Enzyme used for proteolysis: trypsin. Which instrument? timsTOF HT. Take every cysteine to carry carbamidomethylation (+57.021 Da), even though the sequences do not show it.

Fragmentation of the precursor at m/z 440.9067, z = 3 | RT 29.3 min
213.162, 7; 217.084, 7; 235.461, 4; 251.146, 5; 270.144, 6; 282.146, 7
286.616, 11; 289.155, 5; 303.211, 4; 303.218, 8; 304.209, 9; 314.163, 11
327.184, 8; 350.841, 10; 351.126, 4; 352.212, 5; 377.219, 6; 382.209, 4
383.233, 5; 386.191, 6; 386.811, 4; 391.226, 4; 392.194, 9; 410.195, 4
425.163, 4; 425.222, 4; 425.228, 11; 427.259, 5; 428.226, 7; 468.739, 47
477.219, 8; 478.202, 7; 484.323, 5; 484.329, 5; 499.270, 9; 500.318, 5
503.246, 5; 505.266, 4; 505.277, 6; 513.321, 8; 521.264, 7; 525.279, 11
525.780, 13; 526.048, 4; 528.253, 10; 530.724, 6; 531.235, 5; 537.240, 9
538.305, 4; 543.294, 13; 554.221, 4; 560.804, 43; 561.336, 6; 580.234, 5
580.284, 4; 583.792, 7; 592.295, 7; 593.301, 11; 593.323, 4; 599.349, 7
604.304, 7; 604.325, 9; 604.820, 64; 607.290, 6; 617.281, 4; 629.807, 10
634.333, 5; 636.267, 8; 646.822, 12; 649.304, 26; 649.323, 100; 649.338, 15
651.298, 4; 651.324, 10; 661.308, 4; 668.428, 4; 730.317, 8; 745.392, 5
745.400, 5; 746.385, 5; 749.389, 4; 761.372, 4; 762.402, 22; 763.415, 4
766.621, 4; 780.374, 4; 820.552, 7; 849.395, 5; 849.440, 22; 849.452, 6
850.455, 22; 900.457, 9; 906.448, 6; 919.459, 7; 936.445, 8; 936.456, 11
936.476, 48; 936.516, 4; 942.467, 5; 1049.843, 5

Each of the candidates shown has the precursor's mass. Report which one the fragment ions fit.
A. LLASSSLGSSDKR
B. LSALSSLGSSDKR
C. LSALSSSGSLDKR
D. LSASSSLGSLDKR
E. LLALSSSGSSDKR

Answer: B (LSALSSLGSSDKR). b and y ion matches: 10 for A, 12 for B, 9 for C, 4 for D and 5 for E.

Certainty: firm, 99%
Assignments: {"303.211": "y2", "425.228": "y8^2+", "468.739": "y9^2+", "505.277": "y4", "525.279": "y10^2+", "525.780": "y10^2+ 13C", "560.804": "y11^2+", "592.295": "y5", "604.325": "y12^2+", "649.323": "y6", "745.392": "y7-NH3", "762.402": "y7", "849.440": "y8", "919.459": "y9-NH3", "936.476": "y9"}